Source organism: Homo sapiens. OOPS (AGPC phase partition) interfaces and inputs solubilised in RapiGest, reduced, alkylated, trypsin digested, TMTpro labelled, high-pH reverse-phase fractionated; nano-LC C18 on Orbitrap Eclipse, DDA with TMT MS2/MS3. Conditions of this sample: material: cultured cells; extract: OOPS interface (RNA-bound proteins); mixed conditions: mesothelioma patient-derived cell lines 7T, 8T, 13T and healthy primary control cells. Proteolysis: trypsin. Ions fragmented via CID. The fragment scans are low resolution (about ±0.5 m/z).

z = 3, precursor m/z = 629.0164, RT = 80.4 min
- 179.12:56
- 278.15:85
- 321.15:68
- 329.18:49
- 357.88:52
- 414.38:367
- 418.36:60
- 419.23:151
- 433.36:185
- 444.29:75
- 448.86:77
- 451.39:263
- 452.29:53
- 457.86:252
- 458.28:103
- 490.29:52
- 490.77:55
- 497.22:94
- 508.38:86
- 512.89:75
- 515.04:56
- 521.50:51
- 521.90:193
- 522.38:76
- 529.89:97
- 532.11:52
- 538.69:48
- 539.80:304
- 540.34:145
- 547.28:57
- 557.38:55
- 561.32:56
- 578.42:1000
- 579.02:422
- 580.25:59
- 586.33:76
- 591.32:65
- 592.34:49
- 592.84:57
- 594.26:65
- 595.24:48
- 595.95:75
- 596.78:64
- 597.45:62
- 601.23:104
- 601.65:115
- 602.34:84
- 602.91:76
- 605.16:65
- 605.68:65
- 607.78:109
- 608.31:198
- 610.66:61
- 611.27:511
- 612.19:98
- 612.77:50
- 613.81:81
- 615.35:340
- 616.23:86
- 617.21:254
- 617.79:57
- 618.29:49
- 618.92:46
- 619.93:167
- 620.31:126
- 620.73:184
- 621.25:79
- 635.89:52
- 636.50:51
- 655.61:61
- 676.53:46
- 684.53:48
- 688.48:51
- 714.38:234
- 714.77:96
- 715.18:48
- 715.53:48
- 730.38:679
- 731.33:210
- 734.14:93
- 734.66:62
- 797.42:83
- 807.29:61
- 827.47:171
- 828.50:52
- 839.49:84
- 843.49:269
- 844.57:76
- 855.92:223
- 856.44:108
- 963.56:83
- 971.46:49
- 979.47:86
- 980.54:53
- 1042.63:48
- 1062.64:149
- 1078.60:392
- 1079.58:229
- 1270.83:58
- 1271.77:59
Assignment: (+304.21)-QPAIISQLDPVN(+0.98)ER (prob. 80%)
Peaks accounted for: 578.42 b8^2+, 730.38 y6, 414.38 b5^2+, 615.35 y5, 843.49 y7, 457.86 b6^2+, 714.38 b4, 855.92 b13^2+, 731.33 y6 isotope, 521.90 b7^2+, 433.36 b1, 827.47 b5, 419.23 y3, 529.89 y9^2+, 734.14 b11^2+, 616.23 y5 isotope, 586.33 y10^2+, 844.57 y7 isotope, 512.89 b7-H2O^2+, 1271.77 b9 isotope, 1270.83 b9, 828.50 b5 isotope, 635.89 b9^2+, 971.46 y8, 1042.63 b7, 684.53 b10^2+